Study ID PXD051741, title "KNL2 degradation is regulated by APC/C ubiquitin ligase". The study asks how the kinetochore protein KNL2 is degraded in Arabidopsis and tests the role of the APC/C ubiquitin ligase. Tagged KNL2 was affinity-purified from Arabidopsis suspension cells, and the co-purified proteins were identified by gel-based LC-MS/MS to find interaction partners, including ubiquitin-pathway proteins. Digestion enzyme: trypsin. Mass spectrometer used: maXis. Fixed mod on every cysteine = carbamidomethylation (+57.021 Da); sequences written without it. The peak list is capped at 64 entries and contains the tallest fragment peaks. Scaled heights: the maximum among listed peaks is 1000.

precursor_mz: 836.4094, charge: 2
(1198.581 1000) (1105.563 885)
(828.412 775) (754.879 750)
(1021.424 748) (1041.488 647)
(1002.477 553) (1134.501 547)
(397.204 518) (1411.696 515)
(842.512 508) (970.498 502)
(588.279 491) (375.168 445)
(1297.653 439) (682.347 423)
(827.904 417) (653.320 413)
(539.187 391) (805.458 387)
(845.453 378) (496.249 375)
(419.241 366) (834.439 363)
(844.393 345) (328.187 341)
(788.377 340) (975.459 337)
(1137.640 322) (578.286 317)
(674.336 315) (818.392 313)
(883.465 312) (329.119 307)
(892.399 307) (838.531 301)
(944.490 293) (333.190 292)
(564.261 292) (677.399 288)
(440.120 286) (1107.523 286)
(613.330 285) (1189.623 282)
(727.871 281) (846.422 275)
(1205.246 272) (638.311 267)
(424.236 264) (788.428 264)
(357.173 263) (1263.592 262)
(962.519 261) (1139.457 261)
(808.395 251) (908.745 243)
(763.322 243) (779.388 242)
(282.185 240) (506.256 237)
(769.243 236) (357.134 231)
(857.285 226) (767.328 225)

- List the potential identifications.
  YPNVNNSSYLTMLR
Posterior probability: 99%
Could also be: -

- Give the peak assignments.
  y3 419.241 | y7 883.465 | y8 970.498 | y10 1198.581 | y11 1297.653 | y12 1411.696 | y13++ 754.879 | b3 375.168 | b5 588.279 | b9-H2O 1021.424 | b10-H2O 1134.501 | precursor-NH3++ 827.904 | precursor-NH3++ 13C 828.412

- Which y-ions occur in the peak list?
  y3, y7, y8, y10, y11, y12 and y13.

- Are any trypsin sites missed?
  No site was missed.

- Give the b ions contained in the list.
  b3 and b5.

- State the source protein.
  Pentatricopeptide repeat-containing protein At4g01990, mitochondrial (At4g01990, Q93WC5), residues 311 to 324 (shared; other genes: 1).